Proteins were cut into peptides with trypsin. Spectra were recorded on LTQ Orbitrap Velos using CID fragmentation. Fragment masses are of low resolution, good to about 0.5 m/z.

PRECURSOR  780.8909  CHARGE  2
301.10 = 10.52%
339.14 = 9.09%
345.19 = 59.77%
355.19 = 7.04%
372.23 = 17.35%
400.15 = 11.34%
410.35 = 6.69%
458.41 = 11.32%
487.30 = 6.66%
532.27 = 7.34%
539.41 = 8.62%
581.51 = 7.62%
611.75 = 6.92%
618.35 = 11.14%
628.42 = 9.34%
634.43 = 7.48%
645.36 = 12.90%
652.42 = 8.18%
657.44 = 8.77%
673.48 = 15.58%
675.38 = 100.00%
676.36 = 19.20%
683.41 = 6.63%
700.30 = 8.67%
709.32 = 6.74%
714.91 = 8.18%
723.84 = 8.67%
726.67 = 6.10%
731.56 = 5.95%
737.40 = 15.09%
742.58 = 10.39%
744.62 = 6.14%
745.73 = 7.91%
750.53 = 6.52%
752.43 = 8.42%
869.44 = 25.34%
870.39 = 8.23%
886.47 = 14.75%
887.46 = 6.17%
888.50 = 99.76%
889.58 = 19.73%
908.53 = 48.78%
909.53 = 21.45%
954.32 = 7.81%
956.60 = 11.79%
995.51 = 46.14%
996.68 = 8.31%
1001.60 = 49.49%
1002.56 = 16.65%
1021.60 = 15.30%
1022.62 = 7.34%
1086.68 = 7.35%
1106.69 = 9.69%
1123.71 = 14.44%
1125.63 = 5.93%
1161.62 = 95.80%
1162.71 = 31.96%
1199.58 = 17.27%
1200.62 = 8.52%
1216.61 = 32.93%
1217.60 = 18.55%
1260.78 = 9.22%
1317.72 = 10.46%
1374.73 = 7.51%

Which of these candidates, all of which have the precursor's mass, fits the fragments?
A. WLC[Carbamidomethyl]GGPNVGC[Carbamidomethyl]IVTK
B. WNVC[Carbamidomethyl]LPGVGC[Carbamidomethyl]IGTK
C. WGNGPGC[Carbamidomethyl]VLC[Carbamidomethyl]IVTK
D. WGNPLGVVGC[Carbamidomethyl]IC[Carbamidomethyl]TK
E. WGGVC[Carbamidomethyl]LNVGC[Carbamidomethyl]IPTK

E

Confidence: firm, 99%
Ion assignments: 345.19 [y3]; 458.41 [y4]; 618.35 [y5]; 675.38 [y6]; 888.50 [y8]; 1001.60 [y9]; 1161.62 [y10]; 581.51 [y10 2+]; 1260.78 [y11]; 1317.72 [y12]; 1374.73 [y13]; 301.10 [b3]; 400.15 [b4]; 673.48 [b6]; 886.47 [b8]; 1216.61 [b11]; 657.44 [y6-H2O]; 869.44 [b8-NH3]; 1199.58 [b11-NH3]; 372.23 [a4]; 532.27 [a5]; 645.36 [a6]; 676.36 [y6 M+1]; 870.39 [b8-NH3 M+1]; 887.46 [b8 M+1]; 889.58 [y8 M+1]; 1002.56 [y9 M+1]; 1162.71 [y10 M+1]; 1200.62 [b11-NH3 M+1]; 1217.60 [b11 M+1]